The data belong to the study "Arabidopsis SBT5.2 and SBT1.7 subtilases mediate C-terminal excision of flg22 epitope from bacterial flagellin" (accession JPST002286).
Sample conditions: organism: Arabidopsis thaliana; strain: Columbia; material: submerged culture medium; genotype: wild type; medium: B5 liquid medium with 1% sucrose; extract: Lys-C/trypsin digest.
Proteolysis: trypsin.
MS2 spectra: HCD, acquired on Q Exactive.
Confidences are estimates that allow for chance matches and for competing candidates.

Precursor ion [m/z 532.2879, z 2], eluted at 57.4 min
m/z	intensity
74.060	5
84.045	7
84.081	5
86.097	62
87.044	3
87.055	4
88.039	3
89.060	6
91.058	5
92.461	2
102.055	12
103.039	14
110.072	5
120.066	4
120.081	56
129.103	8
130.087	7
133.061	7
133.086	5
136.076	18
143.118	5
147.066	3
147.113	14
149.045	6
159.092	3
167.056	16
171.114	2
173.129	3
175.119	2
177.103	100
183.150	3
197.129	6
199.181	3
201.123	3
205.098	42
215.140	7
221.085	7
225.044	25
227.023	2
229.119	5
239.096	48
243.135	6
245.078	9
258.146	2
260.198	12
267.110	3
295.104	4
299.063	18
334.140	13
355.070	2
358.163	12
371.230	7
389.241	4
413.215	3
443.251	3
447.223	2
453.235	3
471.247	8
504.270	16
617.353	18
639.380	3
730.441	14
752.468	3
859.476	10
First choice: GFELIDEIK, 75%; GFEIIDEIK, 20%
Marked peaks for the first candidate:
147.113	y1
260.198	y2
389.241	y3
504.270	y4
617.353	y5
730.441	y6
859.476	y7
205.098	b2
334.140	b3
447.223	b4
129.103	y1-H2O
130.087	y1-NH3
371.230	y3-H2O
177.103	a2
201.123	int ID-CO
215.140	int EL-CO
229.119	int ID
243.135	int EL
245.078	int DE
358.163	int IDE
471.247	int ELID
84.045	E-H2O immonium
84.081	K-NH3 immonium
86.097	L/I immonium
88.039	D immonium
102.055	E immonium
120.081	F immonium